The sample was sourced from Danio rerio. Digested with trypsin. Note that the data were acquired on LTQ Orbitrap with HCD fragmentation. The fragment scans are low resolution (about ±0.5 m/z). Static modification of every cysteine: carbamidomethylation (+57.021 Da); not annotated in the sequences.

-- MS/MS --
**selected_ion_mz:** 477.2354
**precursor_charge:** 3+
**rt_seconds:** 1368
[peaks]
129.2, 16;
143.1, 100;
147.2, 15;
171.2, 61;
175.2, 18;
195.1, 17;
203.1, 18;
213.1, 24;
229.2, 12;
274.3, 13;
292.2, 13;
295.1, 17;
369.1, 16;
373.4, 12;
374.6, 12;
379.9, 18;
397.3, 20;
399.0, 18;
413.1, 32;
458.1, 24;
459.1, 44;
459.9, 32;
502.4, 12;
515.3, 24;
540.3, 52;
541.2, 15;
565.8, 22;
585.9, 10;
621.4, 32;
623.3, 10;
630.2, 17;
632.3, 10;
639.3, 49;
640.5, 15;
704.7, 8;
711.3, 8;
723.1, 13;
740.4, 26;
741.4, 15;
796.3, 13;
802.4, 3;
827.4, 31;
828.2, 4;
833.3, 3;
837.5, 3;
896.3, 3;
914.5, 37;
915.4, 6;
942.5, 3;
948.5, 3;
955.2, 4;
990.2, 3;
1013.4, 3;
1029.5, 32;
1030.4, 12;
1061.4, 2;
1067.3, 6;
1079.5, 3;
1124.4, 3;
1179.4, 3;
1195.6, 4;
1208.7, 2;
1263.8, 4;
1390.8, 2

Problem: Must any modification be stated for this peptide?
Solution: No, nothing to report.

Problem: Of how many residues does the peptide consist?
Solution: Residue count: 13.

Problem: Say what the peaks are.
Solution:
| m/z | ion |
|---|---|
| 143.1 | a(2)+ |
| 171.2 | b(2)+ |
| 540.3 | y(4)+ |
| 639.3 | y(5)+ |
| 914.5 | y(8)+ |
| 621.4 | y(11)-H2O++ or y(5)-H2O+ |
| 1029.5 | y(9)+ |
| 827.4 | y(7)+ |
| 740.4 | y(6)+ |
| 515.3 | y(9)++ |
| 458.1 | y(8)++ |
| 565.8 | y(10)++ |
| 175.2 | y(1)+ |
| 630.2 | y(11)++ |
| 741.4 | y(6)+ isotope |
| 541.2 | y(4)+ isotope |
| 274.3 | y(2)+ |
| 1030.4 | y(9)+ isotope |
| 915.4 | y(8)+ isotope |
| 828.2 | y(7)+ isotope |

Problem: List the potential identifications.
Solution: {"AVETDSSTVEHVR": "99%"}